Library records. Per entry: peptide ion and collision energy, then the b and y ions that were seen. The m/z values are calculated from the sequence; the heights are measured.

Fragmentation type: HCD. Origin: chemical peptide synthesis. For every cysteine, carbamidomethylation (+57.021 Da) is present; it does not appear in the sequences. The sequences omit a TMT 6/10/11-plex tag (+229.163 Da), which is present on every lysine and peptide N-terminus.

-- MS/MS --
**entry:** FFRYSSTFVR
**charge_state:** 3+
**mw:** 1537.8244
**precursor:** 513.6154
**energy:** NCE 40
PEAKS
175.119	100% = y1
274.187	7% = y2
340.708	14% = b3²⁺
377.239	42% = b1
421.256	13% = y3
465.755	4% = b5²⁺
508.270	4% = y8²⁺
509.271	9% = b6²⁺
522.303	16% = y4
524.307	21% = b2
559.795	20% = b7²⁺
581.804	3% = y9²⁺
609.336	23% = y5
633.329	9% = b8²⁺
682.864	4% = b9²⁺
696.367	31% = y6
859.431	23% = y7
1118.583	5% = b7

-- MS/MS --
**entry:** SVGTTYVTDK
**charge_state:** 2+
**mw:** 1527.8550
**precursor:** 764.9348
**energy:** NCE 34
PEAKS
317.202	39% = b1
376.276	100% = y1
416.271	22% = b2
473.292	16% = b3
491.303	16% = y2
574.340	17% = b4
592.350	27% = y3
675.387	13% = b5
691.419	14% = y4
838.451	12% = b6
854.482	7% = y5
937.519	9% = b7
955.530	4% = y6
1038.567	2% = b8
1056.578	3% = y7
1113.599	5% = y8
1153.594	6% = b9

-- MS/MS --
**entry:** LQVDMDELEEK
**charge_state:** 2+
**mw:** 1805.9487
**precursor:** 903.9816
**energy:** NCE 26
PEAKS
343.254	64% = b1
376.276	53% = y1
471.313	44% = b2
505.318	52% = y2
570.381	37% = b3
634.361	21% = y3
685.408	100% = b4
747.445	25% = y4
816.449	14% = b5
876.488	62% = y5
931.476	64% = b6
991.515	17% = y6
1060.518	23% = b7
1122.555	77% = y7
1173.602	15% = b8
1237.582	40% = y8
1302.645	33% = b9
1336.650	28% = y9
1431.688	26% = b10
1464.709	31% = y10

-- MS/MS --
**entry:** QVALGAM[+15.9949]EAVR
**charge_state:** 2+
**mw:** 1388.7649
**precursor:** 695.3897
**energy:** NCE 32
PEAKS
175.119	72% = y1
274.187	5% = y2
345.224	41% = y3
358.229	100% = b1
457.297	50% = b2
474.267	7% = y4
528.334	45% = b3
641.418	36% = b4
692.340	2% = y6
698.440	17% = b5
749.361	11% = y7
769.477	23% = b6
862.445	7% = y8
916.512	3% = b7
933.482	13% = y9
1032.551	12% = y10
1045.555	4% = b8
1116.592	5% = b9
1215.661	5% = b10

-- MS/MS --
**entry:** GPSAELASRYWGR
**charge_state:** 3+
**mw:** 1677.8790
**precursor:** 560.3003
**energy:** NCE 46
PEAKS
175.119	85% = y1
232.140	20% = y2
287.192	40% = b1
384.244	2% = b2
412.712	3% = y6²⁺
418.220	22% = y3
448.230	4% = y7²⁺
471.276	51% = b3
504.772	16% = y8²⁺
542.314	83% = b4
549.809	7% = b9²⁺
581.283	41% = y4
631.341	3% = b10²⁺
648.328	4% = y11²⁺
671.356	100% = b5
696.855	10% = y12²⁺
784.440	16% = b6
824.416	4% = y6
855.477	6% = b7
895.453	4% = y7
942.509	5% = b8
1137.580	2% = y9

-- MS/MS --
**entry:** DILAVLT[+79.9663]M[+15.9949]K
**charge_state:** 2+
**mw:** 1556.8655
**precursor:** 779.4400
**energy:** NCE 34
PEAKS
345.197	91% = b1
376.276	57% = y1
458.281	92% = b2
523.311	45% = y2
571.365	81% = b3
642.402	100% = b4
704.325	4% = y3
741.471	90% = b5
817.409	4% = y4
854.555	34% = b6
916.478	4% = y5
987.515	4% = y6
1100.599	5% = y7

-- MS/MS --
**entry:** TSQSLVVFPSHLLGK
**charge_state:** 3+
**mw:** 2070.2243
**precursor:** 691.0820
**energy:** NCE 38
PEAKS
331.218	5% = b1
376.276	14% = y1
398.766	19% = y5²⁺
418.250	4% = b2
433.297	81% = y2
442.282	3% = y6²⁺
490.808	16% = y7²⁺
546.308	7% = b3
546.381	100% = y3
564.342	8% = y8²⁺
633.341	29% = b4
659.465	54% = y4
706.890	4% = b11²⁺
746.425	59% = b5
763.432	3% = b12²⁺
796.524	11% = y5
819.974	1% = b13²⁺
827.498	1% = y13²⁺
845.493	67% = b6
883.556	11% = y6
944.561	46% = b7
980.609	26% = y7
1091.630	21% = b8
1127.677	6% = y8
1226.746	2% = y9
1275.715	5% = b10

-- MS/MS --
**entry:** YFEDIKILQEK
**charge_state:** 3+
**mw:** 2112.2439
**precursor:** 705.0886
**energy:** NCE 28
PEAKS
376.276	11% = y1
393.234	10% = b1
505.318	7% = y2
540.302	3% = b2
608.905	7% = y6²⁺
627.860	17% = b6²⁺
633.377	13% = y3
665.447	100% = y7²⁺
669.345	5% = b3
684.402	26% = b7²⁺
722.961	8% = y8²⁺
740.944	20% = b8²⁺
746.461	14% = y4
784.371	35% = b4
787.482	4% = y9²⁺
804.974	9% = b9²⁺
859.545	5% = y5
861.016	11% = y10²⁺
869.495	7% = b10²⁺
897.456	2% = b5

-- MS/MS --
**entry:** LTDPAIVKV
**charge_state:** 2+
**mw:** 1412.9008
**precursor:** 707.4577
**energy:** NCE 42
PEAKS
343.254	36% = b1
344.252	3% = y4²⁺
444.302	15% = b2
475.344	35% = y2
559.329	100% = b3
574.413	26% = y3
648.918	3% = b8²⁺
656.382	4% = b4
687.497	9% = y4
727.419	19% = b5
758.534	3% = y5
840.503	13% = b6
855.586	37% = y6
939.571	5% = b7
970.613	2% = y7
1071.661	3% = y8

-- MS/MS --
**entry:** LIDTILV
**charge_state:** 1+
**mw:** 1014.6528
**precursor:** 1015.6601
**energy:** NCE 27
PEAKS
343.254	17% = b1
456.338	24% = b2
571.365	58% = b3
672.413	43% = b4
785.497	100% = b5
898.581	75% = b6